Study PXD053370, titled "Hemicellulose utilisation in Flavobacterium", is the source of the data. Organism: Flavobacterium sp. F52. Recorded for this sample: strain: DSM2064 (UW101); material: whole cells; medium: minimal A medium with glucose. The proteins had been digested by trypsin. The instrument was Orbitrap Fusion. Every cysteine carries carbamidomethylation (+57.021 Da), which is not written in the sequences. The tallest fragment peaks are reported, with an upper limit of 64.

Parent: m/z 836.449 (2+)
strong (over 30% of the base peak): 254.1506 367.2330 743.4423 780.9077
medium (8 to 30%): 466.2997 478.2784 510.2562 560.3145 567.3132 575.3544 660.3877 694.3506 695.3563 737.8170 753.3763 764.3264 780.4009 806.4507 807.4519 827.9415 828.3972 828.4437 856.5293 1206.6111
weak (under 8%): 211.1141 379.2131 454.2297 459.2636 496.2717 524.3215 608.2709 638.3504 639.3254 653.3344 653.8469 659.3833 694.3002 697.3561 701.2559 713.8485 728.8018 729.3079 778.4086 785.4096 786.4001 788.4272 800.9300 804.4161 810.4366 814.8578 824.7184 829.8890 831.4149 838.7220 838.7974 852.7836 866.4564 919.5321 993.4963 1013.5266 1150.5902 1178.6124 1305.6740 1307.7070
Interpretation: IPGVEALQGITDVGFR
Confidence: 0.90
Not ruled out: none close
Mods: none | Monoisotopic mass: 1670.8992 Da | Share of listed intensity explained: 23% | Bond coverage: 7 of 15
Peak labels:
- 367.2330: b4
- 379.2131: y3
- 478.2784: y4
- 496.2717: b5
- 567.3132: b6
- 653.3344: y12^2
- 694.3506: y6
- 807.4519: y7
- 827.9415: p-NH3^2
- 828.4437: p-NH3^2 13C
- 1305.6740: y12